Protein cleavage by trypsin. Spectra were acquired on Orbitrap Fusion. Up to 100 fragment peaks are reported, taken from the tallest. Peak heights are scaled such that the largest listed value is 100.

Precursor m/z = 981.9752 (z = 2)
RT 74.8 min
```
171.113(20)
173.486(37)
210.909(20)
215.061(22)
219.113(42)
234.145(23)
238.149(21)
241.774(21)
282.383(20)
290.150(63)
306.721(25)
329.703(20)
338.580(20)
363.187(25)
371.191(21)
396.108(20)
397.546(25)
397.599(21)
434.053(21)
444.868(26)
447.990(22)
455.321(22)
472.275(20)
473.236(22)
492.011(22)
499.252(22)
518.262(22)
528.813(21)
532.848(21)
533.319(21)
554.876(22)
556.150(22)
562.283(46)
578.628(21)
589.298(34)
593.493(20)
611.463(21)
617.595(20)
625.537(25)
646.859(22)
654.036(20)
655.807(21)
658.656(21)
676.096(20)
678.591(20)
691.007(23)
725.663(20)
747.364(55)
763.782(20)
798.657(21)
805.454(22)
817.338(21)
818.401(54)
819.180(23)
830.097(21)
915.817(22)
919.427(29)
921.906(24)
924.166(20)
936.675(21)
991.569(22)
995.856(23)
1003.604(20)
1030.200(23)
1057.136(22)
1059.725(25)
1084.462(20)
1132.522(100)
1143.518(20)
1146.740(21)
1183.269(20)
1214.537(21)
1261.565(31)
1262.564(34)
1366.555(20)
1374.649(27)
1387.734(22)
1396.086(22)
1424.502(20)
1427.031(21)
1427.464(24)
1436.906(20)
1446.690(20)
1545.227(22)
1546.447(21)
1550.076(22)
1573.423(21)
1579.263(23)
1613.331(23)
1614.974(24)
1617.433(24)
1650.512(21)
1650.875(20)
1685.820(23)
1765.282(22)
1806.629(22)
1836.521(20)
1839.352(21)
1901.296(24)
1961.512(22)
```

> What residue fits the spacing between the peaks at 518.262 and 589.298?
The gap amounts to 71.036; the matching residue is alanine (A) at residue mass 71.037.

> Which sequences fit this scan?
1. AFAVEALEGQEAGQAQESK - 99%

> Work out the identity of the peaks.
[(219.11, "b2"), (234.15, "y2"), (290.15, "b3"), (363.19, "y3"), (371.19, "AVEA internal"), (473.24, "y4-H2O"), (518.26, "b5"), (562.28, "y5"), (589.30, "b6"), (747.36, "y7"), (818.40, "y8"), (1132.52, "y11"), (1261.57, "y12"), (1262.56, "y12 M+1"), (1374.65, "y13")]

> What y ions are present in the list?
y2, y3, y5, y7, y8, y11, y12 and y13.

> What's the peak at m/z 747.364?
m/z 747.364 corresponds to y7, i.e. the last 7 residues (GQAQESK), charge 1+.

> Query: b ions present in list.
b2, b3, b5 and b6.

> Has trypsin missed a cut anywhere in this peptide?
None.